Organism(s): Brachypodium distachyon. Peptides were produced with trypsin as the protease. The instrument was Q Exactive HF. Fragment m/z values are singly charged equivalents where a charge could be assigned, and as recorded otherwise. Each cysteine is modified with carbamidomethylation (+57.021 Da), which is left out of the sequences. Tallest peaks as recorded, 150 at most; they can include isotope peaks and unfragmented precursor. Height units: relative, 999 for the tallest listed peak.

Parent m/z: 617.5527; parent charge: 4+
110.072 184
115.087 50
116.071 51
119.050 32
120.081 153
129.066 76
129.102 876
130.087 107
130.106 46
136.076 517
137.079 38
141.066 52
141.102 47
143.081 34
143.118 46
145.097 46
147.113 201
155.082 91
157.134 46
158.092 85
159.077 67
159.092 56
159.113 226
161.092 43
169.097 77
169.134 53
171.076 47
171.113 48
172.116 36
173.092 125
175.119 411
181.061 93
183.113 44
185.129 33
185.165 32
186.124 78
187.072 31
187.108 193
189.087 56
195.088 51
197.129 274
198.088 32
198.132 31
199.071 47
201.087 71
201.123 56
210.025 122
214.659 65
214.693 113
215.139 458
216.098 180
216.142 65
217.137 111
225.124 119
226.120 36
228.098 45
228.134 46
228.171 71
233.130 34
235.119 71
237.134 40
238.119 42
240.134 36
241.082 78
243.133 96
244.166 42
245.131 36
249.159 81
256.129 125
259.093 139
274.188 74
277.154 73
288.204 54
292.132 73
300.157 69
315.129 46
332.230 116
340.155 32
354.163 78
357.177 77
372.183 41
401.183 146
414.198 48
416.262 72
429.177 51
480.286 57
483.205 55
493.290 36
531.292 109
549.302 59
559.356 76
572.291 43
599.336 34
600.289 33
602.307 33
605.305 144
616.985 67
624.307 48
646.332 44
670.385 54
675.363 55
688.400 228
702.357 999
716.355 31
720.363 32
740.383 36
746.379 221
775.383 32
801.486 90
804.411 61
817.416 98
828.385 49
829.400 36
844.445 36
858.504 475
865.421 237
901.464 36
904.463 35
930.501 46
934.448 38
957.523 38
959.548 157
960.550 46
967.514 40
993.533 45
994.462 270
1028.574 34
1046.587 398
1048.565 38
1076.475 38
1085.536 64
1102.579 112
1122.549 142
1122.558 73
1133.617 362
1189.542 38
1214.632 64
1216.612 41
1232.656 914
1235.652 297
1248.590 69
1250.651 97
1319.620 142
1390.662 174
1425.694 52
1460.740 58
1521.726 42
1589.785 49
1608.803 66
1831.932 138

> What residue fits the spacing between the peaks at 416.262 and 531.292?
Observed 115.030, residue mass 115.027, matched to aspartate (D).

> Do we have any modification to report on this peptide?
Yes, the peptide has oxidation on M14.

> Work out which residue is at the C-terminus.
That is arginine (R).

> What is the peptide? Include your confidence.
VKADRDESSPYAAM[+15.9949]LASQDVAAR
Probability: 99%

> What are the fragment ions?
175.119 y1; 416.262 y4; 531.292 y5; 746.379 y7; 817.416 y8; 930.501 y9; 228.171 b2; 1248.590 b11; 1319.620 b12; 1390.662 b13; 158.092 y1-NH3; 1589.785 y16-CH4SO; 1076.475 y20-NH3^2; 141.102 b3-H2O^2; 136.076 imm(Y); 137.079 imm(Y)+i

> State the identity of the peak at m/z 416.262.
That's y4 at m/z 416.262, in other words the last 4 residues (VAAR), charge 1+.